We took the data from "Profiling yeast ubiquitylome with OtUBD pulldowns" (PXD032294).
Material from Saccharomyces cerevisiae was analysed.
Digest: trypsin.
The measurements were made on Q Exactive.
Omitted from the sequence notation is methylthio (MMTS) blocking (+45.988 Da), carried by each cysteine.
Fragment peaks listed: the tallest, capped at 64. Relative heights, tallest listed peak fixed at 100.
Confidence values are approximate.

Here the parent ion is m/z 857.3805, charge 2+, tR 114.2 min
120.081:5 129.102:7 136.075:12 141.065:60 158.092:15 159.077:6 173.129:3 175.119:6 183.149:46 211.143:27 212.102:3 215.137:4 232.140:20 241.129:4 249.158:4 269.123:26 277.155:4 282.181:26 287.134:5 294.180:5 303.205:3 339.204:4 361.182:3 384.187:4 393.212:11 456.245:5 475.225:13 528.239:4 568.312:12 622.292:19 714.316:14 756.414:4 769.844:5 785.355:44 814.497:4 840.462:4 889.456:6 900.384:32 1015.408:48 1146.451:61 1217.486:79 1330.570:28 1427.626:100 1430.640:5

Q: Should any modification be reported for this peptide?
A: None.

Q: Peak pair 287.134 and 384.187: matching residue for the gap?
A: They sit 97.053 apart, and that matches proline (P) (residue mass 97.053).

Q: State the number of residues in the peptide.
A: Length: 15 residues.

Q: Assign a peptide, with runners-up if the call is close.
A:
  GTQPLAMDDYFNEGR - 99%

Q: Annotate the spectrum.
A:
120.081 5 imm(F)
129.102 7 ?
136.075 12 imm(Y)
141.065 60 b2-H2O
158.092 15 y1-NH3
159.077 6 b2
173.129 3 ?
175.119 6 y1
183.149 46 int. PL-CO
211.143 27 int. PL
212.102 3 ?
215.137 4 ?
232.140 20 y2
241.129 4 ?
249.158 4 ?
269.123 26 b3-H2O
277.155 4 ?
282.181 26 int. PLA
287.134 5 b3
294.180 5 ?
303.205 3 ?
339.204 4 int. QPL
361.182 3 y3
384.187 4 b4
393.212 11 ?
456.245 5 ?
475.225 13 y4
528.239 4 ?
568.312 12 b6
622.292 19 y5
714.316 14 y12^2
756.414 4 ?
769.844 5 ?
785.355 44 y6
814.497 4 ?
840.462 4 ?
889.456 6 ?
900.384 32 y7
1015.408 48 y8
1146.451 61 y9
1217.486 79 y10
1330.570 28 y11
1427.626 100 y12
1430.640 5 ?

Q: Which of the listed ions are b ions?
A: b2, b3, b4 and b6.

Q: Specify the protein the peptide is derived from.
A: GRASP65 homolog protein 1 (GRH1, Q04410), residues 332 to 346.

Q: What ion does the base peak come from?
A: At m/z 1427.626 the ion is y12, which denotes the last 12 residues (PLAMDDYFNEGR), charge 1+.